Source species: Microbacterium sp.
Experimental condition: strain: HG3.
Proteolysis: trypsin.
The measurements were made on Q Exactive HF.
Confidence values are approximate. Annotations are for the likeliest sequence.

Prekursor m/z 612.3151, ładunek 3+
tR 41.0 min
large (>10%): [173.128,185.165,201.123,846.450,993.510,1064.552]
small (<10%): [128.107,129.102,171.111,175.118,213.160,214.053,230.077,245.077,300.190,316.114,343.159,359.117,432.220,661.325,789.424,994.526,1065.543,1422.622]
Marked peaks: y1 +R = 175.118, y3 +QE = 432.220, y5 +TQ = 661.325, y6 +K = 789.424, y7 +G = 846.450, y8 +F = 993.510, y9 +A = 1064.552, b2 +SI = 201.123, b3 +V = 300.190, a2 = 173.128, internal IV-CO = 185.165, internal IV = 213.160, internal ND = 230.077, internal DE = 245.077, internal DEA = 316.114, internal LND = 343.159, internal NDE = 359.117
First choice: SIVLNDEAFGKTQQER
Confidence in the match: secure, 99%
Molecular formula: C78H127N23O28 | Mass error: +0.8 ppm | Intensity explained: 90%